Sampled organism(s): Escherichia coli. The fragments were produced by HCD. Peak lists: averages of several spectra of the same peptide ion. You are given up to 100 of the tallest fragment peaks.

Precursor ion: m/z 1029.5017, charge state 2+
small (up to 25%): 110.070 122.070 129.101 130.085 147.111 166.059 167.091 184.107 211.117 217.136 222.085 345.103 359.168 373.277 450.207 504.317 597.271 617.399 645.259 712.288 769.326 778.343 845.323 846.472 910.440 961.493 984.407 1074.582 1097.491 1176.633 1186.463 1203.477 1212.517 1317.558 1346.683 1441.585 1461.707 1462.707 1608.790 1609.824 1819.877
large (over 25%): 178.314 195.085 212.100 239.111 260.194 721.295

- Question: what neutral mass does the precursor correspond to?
  2056.989 Da, calculated as (m/z − 1.00728) × 2.

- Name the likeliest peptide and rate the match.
  THPNFN(+0.98)GNTLDNDIMLIK
Confidence: 99%

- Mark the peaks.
  imm. H = 110.070, y1-H2O = 129.101, y1-NH3 = 130.085, y1 = 147.111, internal PN-CO = 184.107, a2 = 211.117, internal PN = 212.100, b2 = 239.111, y2 = 260.194, internal DND = 345.103, internal PNF = 359.168, y3 = 373.277, b4 = 450.207, y4 = 504.317, b5 = 597.271, y5 = 617.399, internal PNFN(+0.98)GN = 645.259, b6 = 712.288, b13++ = 721.295, b7 = 769.326, y7 = 846.472, y16++ = 910.440, y8 = 961.493, b9 = 984.407, y9 = 1074.582, b10 = 1097.491, b11 = 1212.517, y12 = 1346.683, b13 = 1441.585, y13 = 1461.707, y13 isotope = 1462.707, y14 = 1608.790, y16 = 1819.877

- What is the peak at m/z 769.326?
  The peak at m/z 769.326 belongs to b7, i.e. the first 7 residues (THPNFNG), charge 1+.

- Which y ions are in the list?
  y1, y2, y3, y4, y5, y7, y8, y9, y12, y13, y14 and y16.